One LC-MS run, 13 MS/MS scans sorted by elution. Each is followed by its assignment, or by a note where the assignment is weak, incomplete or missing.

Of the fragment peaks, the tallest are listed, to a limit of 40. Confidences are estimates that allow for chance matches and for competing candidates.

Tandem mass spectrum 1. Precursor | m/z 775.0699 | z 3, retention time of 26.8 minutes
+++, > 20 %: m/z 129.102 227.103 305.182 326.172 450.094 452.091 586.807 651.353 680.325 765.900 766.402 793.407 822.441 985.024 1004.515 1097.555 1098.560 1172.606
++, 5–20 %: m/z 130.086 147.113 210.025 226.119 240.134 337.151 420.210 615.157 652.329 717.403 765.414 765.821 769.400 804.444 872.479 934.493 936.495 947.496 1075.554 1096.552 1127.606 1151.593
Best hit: KPSATSKVKC(+57.02)HYEGTLIDGTK at M+3
Confidence in the match: 0.90
PTMs: carbamidomethylation on C10 | Observed mass: 2322.188 Da (M+3 peak)
Peak assignments: y1-H2O 129.10, y1-NH3 130.09, y1 147.11, y3 305.18, y4 420.21, y8 804.44, y18(2+) 1004.52, y10 1096.55, y10 13C 1097.56, y10 13C2 1098.56

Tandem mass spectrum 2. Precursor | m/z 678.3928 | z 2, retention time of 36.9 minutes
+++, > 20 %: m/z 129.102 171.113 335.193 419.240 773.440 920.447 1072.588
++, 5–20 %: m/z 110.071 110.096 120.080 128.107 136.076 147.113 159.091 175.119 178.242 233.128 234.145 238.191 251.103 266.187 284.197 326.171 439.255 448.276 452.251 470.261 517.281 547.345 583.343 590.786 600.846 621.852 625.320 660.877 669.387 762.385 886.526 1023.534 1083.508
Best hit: (+42.01)-LKGEIPEVITSK
Confidence in the match: 0.80
Alternative assignments: LK(+42.01)GEIPEVITSK, probability 0.05; another sequence or form, probability 0.15
Observed mass: 1354.771 Da
Peak assignments (best match): a1 128.11, y1-H2O 129.10, y1 147.11, y2 234.15, b2-H2O 266.19, b2 284.20, internal PEV 326.17, y3 335.19, internal IPEV 439.26, y4 448.28, b4-H2O 452.25, b4 470.26, y5 547.35, b5 583.34, y11(2+) 600.85, parent-H2O(2+) 669.39, y7 773.44, y8 886.53, y10 1072.59

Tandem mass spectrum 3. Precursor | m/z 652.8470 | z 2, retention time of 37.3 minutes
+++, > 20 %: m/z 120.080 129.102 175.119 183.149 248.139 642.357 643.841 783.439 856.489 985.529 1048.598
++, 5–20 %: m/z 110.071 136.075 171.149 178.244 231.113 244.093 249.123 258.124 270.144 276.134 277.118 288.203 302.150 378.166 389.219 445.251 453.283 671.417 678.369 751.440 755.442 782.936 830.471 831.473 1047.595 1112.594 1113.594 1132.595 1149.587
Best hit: ATFETLPE(+14.02)GVAR
Confidence in the match: 0.85
Alternative assignments: another sequence or form, probability 0.15
PTMs: methylation on E8 | Mass error: +1.7 ppm | From protein: Pyrophosphate--fructose 6-phosphate 1-phosphotransferase (pfp, A0A2M8TLD3) | Residues: 356-367 | Observed mass: 1303.679 Da
Peak assignments: Imm-F 120.08, y1 175.12, internal TF-H2O 231.11, internal TF 249.12, internal FE 277.12, b3-H2O 302.15, internal TFE 378.17, y6 642.36, parent-H2O(2+) 643.84, y7 755.44, y8 856.49, y9 985.53, y10 1132.60

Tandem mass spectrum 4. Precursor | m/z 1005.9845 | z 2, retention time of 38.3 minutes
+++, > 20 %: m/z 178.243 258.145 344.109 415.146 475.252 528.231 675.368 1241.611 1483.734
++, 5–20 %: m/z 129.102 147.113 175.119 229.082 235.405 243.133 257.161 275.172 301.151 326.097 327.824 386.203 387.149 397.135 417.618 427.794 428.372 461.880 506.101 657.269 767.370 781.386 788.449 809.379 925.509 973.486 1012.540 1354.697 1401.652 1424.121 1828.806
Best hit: (+42.01)-ADDAIELDNSHISIAEQK
Confidence in the match: 0.85
Alternative assignments: another sequence or form, probability 0.15
PTMs: acetylation on the N-terminus | Mass error: +0.1 ppm | From protein: Cytidylate kinase (cmk, A0A2M8TQ94) | Residues: 200-217 | Observed mass: 2009.954 Da
Peak assignments: y1-H2O 129.10, y1 147.11, b2 229.08, internal IE 243.13, y2-H2O 257.16, y2-NH3 258.15, y2 275.17, b3-H2O 326.10, b3 344.11, y3-H2O 386.20, a4 387.15, b4-H2O 397.14, b4 415.15, y4 475.25, b5 528.23, b6 657.27, y6 675.37, y7 788.45, y8 925.51, y9 1012.54, y11 1241.61, y12 1354.70, y13 1483.73

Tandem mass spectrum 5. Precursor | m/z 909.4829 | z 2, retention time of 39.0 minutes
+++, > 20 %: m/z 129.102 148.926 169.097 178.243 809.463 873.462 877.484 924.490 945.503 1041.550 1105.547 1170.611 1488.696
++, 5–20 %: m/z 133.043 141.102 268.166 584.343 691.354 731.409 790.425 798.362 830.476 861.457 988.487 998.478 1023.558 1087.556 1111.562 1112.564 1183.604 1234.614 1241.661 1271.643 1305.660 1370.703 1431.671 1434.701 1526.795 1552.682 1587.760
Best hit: KVGVEAFVDPAGNIVM(+15.99)R
Confidence in the match: 0.40
Alternative assignments: KVGVEAFVDPAGNVIM(+15.99)R, probability 0.40; another sequence or form, probability 0.20
Observed mass: 1816.951 Da
Peak assignments (best match): b3-NH3 268.17, b6 584.34, b7 731.41, y8-CH4SO 809.46, b8 830.48, y8 873.46, parent-CH4SO(2+) 877.48, y9-CH4SO 924.49, b9 945.50, y9 988.49, y10-CH4SO 1023.56, y10 1087.56, b12 1170.61, y11 1234.61, y12-CH4SO 1241.66, y12 1305.66, y13-CH4SO 1370.70, y13 1434.70, y15-CH4SO 1526.80

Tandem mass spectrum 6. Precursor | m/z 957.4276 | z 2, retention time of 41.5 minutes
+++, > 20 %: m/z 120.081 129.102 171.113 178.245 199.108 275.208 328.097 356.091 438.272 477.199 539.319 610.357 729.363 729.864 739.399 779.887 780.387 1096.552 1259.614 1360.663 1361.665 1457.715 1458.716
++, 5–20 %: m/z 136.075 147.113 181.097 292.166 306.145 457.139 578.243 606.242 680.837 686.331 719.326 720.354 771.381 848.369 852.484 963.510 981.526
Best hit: C(+47.98)GFTPTYDELEATYKK
Confidence in the match: 0.85
Alternative assignments: another sequence or form, probability 0.15
PTMs: trioxidation on C1 | Mass error: +0.3 ppm | Observed mass: 1912.841 Da
Peak assignments: Imm-F 120.08, y1-H2O 129.10, Imm-Y 136.08, y1 147.11, internal TP-CO 171.11, internal TP-H2O 181.10, internal TP 199.11, y2 275.21, internal YK 292.17, internal GFT 306.15, a3 328.10, b3 356.09, y3 438.27, b4 457.14, internal PTYD 477.20, y4 539.32, internal PTYDE 606.24, y5 610.36, y11(2+) 680.84, internal PTYDEL 719.33, y12-H2O(2+) 720.35, y12(2+) 729.36, y12(2+) 13C 729.86, y6 739.40, y13(2+) 779.89, y13(2+) 13C 780.39, y7 852.48, y8-H2O 963.51, y8 981.53, y9 1096.55, y10 1259.61, y11 1360.66, y11 13C 1361.67, y12 1457.72, y12 13C 1458.72

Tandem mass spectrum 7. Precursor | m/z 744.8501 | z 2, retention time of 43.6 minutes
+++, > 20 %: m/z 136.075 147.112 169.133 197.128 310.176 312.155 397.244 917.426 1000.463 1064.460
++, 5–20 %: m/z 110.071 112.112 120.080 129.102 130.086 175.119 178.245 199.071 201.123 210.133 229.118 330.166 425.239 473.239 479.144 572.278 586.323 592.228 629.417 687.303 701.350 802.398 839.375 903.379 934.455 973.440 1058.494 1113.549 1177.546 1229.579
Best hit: (+26.02)-LGDIM(+15.99)DTDLYYK
Confidence in the match: 0.90
PTMs: an acetaldehyde adduct on the N-terminus and oxidation on M5 | Mass error: +0.2 ppm | Observed mass: 1487.686 Da
Peak assignments: a1 112.11, y1-H2O 129.10, y1-NH3 130.09, Imm-Y 136.08, y1 147.11, a2 169.13, b2 197.13, internal DI-CO 201.12, internal DI 229.12, y2 310.18, b3 312.16, internal TDL 330.17, a4 397.24, b4 425.24, y3 473.24, internal M(+15.99)DTD 479.14, b5 572.28, y4 586.32, b6 687.30, y5 701.35, y6 802.40, b8-CH4SO 839.38, b8 903.38, y7 917.43, y8-CH4SO 1000.46, y8 1064.46, y9-CH4SO 1113.55, y9 1177.55

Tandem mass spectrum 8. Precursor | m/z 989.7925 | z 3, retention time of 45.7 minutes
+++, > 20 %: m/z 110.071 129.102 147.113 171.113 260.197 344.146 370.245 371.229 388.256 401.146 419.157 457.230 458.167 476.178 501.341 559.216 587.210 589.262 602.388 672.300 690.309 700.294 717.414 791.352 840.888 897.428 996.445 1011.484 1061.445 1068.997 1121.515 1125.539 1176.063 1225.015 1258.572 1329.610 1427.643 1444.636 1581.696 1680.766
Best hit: IGED(-18.01)GYTIDDILVHDAHC(+57.02)EDDTLQLK
Confidence in the match: 0.65
Alternative assignments: IGE(-18.01)DGYTIDDILVHDAHC(+57.02)EDDTLQLK, probability 0.20; another sequence or form, probability 0.15
Observed mass: 2966.356 Da
Peak assignments (best match): Imm-H 110.07, y1-H2O 129.10, y1 147.11, b2 171.11, y2 260.20, internal IDD 344.15, y3-H2O 370.25, y3-NH3 371.23, y3 388.26, internal D(-18.01)GYT 419.16, internal IDDI 457.23, y4 501.34, y5 602.39, b7-H2O 700.29, y6 717.41, y13(2+) 791.35, y14(2+) 840.89, y15(2+) 897.43, y17(2+) 1011.48, b10 1061.45, y18(2+) 1069.00, y9 1121.52, y19(2+) 1125.54, y20(2+) 1176.06, b22-H2O(2+) 1225.02, y10 1258.57, y11 1329.61, y25(2+) 1427.64, y12 1444.64, y13 1581.70, y14 1680.77

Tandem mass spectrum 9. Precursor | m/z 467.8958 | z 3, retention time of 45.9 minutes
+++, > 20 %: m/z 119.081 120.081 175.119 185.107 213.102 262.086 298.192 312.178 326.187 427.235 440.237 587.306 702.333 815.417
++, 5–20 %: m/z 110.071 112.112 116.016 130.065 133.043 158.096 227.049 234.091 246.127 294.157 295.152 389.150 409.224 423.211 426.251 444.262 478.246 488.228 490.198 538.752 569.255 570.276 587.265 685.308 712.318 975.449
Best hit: (+26.02)-IWTC(+57.02)IDFQHR
Confidence in the match: 0.90
PTMs: an acetaldehyde adduct on the N-terminus and carbamidomethylation on C4 | Mass error: -0.3 ppm | From protein: Elongation factor P (efp, A0A2A6EID5) | Residues: 19-28 | Observed mass: 1400.666 Da
Peak assignments: Imm-H 110.07, a1 112.11, Imm-F 120.08, Imm-C(cam) 133.04, y1 175.12, internal TC(+57.02)-CO 234.09, internal TC(+57.02) 262.09, y4(2+) 294.16, y2-NH3 295.15, a2 298.19, y2 312.18, b2 326.19, internal C(+57.02)ID 389.15, b3-H2O 409.22, y3-NH3 423.21, b3 427.24, y3 440.24, y7(2+) 488.23, internal TC(+57.02)ID 490.20, y8(2+) 538.75, b4-H2O 569.26, y4-NH3 570.28, b4 587.27, y4 587.31, y5-NH3 685.31, y5 702.33, y6 815.42, y7 975.45

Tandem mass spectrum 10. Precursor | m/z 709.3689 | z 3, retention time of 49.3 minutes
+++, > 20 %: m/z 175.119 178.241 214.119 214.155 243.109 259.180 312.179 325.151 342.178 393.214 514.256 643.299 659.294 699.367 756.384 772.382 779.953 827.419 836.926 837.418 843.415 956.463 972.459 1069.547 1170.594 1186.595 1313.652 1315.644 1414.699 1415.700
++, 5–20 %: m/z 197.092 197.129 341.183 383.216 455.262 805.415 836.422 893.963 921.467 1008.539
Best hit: unidentified
Observed mass: 2125.085 Da

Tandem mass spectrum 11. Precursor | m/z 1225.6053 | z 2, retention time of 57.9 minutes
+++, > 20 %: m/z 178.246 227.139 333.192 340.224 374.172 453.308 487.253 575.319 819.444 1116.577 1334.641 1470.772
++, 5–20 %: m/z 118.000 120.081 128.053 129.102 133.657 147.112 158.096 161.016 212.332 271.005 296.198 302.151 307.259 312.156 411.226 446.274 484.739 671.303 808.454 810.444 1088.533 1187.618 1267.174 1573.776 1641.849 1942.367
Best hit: (+26.02)-TVLIYGHYDVM(+15.99)PAEPFELWK
Confidence in the match: 0.80
Alternative assignments: another sequence or form, probability 0.20
Observed mass: 2449.196 Da
Peak assignments: Imm-F 120.08, y1-H2O 129.10, y1 147.11, b2 227.14, y2 333.19, b3 340.22, internal EPF 374.17, y3 446.27, b4 453.31, internal PFEL 487.25, y4 575.32, internal PAEPFE 671.30, b7 810.44, y6 819.44, b9 1088.53, y9 1116.58, b10 1187.62, b11 1334.64

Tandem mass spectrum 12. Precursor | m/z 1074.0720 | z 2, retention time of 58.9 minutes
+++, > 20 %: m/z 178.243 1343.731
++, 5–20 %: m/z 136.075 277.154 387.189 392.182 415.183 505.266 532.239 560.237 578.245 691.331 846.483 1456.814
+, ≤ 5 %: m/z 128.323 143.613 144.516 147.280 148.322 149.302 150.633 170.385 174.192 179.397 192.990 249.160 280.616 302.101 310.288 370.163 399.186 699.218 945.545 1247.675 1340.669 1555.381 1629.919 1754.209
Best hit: ADDLYLIPTAEVPVTNIFR
Confidence in the match: 0.90
PTMs: none | Mass error: -0.7 ppm | Observed mass: 2146.129 Da
Peak assignments: Imm-Y 136.08, internal LY-CO 249.16, internal LY 277.15, b3 302.10, a4 387.19, internal DLY 392.18, internal PTAE 399.19, b4 415.18, internal DLYL 505.27, b5-H2O 560.24, b5 578.25, b6 691.33, y7 846.48, y8 945.55, y12 1343.73, y13 1456.81

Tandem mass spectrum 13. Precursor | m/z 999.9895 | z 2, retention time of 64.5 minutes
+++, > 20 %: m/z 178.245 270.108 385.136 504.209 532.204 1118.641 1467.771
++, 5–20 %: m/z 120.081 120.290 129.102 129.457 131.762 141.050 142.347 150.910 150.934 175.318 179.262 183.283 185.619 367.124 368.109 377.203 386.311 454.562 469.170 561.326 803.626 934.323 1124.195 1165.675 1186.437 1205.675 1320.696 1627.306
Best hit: (+26.02)-ENDFFDSPALLYAITEK
Confidence in the match: 0.85
Alternative assignments: another sequence or form, probability 0.15
PTMs: an acetaldehyde adduct on the N-terminus | Mass error: +1.1 ppm | Observed mass: 1997.964 Da
Peak assignments: Imm-F 120.08, y1-H2O 129.10, b2 270.11, b3-H2O 367.12, b3-NH3 368.11, y3 377.20, b3 385.14, a4 504.21, b4 532.20, y5 561.33, y10 1118.64, y11 1205.68, y12 1320.70, y13 1467.77

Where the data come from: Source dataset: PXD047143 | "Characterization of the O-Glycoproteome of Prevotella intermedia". Sample species: Prevotella intermedia ATCC 25611 = DSM 20706. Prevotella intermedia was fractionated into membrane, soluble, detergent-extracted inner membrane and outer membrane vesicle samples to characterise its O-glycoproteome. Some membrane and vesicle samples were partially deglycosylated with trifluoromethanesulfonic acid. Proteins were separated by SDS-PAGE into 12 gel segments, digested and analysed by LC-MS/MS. Sample details: strain: ATCC 25611. Cleaved with trypsin. These are HCD spectra acquired on Orbitrap Fusion Lumos.